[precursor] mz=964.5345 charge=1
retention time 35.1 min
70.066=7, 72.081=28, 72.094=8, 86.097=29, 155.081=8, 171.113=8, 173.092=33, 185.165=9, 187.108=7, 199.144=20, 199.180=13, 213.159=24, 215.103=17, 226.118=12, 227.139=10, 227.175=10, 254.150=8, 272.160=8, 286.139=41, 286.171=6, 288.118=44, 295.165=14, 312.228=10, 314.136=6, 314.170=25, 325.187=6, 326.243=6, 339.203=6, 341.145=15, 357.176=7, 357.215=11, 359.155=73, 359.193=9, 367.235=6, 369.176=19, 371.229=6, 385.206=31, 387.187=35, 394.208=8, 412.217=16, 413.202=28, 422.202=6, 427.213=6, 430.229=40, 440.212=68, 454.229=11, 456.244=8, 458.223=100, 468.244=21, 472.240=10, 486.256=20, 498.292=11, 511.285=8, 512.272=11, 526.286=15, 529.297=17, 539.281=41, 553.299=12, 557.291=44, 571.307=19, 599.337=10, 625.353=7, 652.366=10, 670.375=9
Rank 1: ATADVVILY
Est. probability: 99%
PTMs: none
Precursor error: -0.5 ppm
Explained intensity: 60%
Protein match: SWI/SNF-related matrix-associated actin-dependent regulator of chromatin subfamily A member 5 (SMARCA5, O60264)
Position in protein: 569-577
Taxon: Homo sapiens
Measured neutral mass: 963.527 Da
Annotation: immonium V = 72.081, immonium L/I = 86.097, b2 = 173.092, internal ADV = 286.139, internal TAD = 288.118, y2 = 295.165, internal VVI = 312.228, internal DVV = 314.170, internal VIL = 326.243, b4-H2O = 341.145, b4 = 359.155, internal ADVV = 385.206, internal TADV = 387.187, a5 = 430.229, b5-H2O = 440.212, b5 = 458.223, a6 = 529.297, b6-H2O = 539.281, b6 = 557.291, b7-H2O = 652.366, b7 = 670.375

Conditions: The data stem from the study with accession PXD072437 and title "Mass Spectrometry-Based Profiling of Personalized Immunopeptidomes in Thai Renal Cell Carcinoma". Origin (species): Homo sapiens. Sample details: material: kidney tumour tissue; clinical group: renal cell carcinoma; extract: HLA class I immunopeptides (W6/32 immunoprecipitation); fraction: 5. The peptides under study were measured in the absence of a protease digestion step. The mass spectrometer was Q Exactive HF.